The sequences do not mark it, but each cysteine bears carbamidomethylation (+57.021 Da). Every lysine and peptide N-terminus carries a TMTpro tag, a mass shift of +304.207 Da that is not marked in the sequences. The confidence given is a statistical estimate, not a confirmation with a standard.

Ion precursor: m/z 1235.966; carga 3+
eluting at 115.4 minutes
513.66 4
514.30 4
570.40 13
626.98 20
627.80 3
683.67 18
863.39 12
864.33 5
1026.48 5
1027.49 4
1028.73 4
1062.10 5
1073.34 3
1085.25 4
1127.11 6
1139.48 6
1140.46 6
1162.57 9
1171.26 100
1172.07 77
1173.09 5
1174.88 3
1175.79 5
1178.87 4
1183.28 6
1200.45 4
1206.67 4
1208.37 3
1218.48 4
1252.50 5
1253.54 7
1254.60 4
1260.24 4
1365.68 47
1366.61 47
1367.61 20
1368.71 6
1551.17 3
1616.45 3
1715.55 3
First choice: GTDGVEYLLIPVDN[+0.9840]GTLTDFLEKEEEEA
Confidence: 70%
Could also be: none
Precursor neutral mass: 3704.876 Da
What each peak is:
1171.26 → y18++
863.39 → b6+
1026.48 → b7+
1139.48 → b8+
570.40 → b8++
1252.50 → b9+
626.98 → b9++
1365.68 → b10+
683.67 → b10++
864.33 → b6+ isotope
1027.49 → b7+ isotope
1366.61 → b10+ isotope

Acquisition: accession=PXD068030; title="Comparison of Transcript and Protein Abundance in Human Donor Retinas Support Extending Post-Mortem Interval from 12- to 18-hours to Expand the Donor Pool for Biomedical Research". This sample is of Homo sapiens origin. Digestion enzyme: trypsin. MS2 spectra: CID, acquired on Orbitrap Eclipse. Fragment tolerance: 0.5 m/z.